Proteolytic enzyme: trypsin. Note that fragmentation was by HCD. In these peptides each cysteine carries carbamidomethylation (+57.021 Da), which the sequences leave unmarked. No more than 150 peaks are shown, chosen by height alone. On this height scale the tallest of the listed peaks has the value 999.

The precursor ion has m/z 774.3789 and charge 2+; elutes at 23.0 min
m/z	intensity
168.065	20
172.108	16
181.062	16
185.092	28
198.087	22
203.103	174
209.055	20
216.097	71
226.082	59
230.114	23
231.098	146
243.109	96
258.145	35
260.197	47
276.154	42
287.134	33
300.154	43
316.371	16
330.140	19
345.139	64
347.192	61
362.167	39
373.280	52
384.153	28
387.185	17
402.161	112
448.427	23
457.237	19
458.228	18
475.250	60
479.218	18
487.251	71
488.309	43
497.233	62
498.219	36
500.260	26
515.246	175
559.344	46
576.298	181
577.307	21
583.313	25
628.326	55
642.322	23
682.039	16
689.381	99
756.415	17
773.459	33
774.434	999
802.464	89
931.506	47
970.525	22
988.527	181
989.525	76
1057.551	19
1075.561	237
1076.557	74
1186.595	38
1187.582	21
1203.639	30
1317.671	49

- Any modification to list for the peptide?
  None to report.

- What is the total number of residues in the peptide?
  The peptide has 14 residues.

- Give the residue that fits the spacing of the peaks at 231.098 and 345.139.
  Observed difference: 114.041. Matching residue: asparagine (N). Residue mass: 114.043.

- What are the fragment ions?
  1075.561 y10, 576.298 y5, 988.527 y9, 203.103 a2, 231.098 b2, 402.161 internal QSGE, 689.381 y6, 243.109 internal NQ, 802.464 y7, 989.525 y9 isotope, 1076.557 y10 isotope, 216.097 internal QS, 345.139 b3, 347.192 y3, 475.250 y4, 1317.671 y12, 931.506 y8, 300.154 internal GEL, 276.154 y2, 1186.595 y11-NH3, 258.145 y2-H2O, 230.114 internal TQ, 198.087 internal QS-H2O, 970.525 y9-H2O, 577.307 y5 isotope, 1057.551 y10-H2O, 457.237 y4-H2O, 330.140 internal NQS, 458.228 y4-NH3, 387.185 internal SGEL

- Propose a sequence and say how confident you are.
  1) TENQSGELLTQAEK - 0.99